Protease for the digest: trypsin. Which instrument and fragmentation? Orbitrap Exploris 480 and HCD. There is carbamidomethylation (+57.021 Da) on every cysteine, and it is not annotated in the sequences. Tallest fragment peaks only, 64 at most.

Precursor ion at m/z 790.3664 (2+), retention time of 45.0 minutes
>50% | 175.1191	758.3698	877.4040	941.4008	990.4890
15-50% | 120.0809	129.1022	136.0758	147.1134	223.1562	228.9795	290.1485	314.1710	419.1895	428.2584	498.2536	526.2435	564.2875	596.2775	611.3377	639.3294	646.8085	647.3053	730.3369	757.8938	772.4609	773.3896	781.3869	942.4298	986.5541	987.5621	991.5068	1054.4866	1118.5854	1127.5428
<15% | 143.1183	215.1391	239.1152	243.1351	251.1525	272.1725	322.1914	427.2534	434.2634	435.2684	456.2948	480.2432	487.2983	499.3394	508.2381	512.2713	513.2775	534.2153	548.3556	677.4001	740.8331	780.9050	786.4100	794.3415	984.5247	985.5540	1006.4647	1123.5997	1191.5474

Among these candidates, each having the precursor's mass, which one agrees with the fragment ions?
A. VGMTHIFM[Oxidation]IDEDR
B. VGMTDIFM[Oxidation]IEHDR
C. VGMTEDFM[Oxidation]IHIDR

Option A. Matching b and y ions: 15 for A, 6 for B and 6 for C.

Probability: 99%
Marked peaks:
- 877.4040: y7-CH4SO
- 758.3698: p-CH4SO^2
- 175.1191: y1
- 941.4008: y7
- 990.4890: y8-CH4SO
- 526.2435: b5
- 639.3294: b6
- 120.0809: immonium F
- 1054.4866: y8
- 1127.5428: y9-CH4SO
- 498.2536: a5
- 419.1895: y3
- 129.1022: a2
- 730.3369: y6-CH4SO
- 596.2775: y9^2
- 611.3377: a6
- 647.3053: y5
- 290.1485: y2
- 646.8085: y10^2
- 508.2381: b5-H2O
- 786.4100: b7
- 1191.5474: y9
- 794.3415: y6
- 740.8331: y12^2
- 534.2153: y4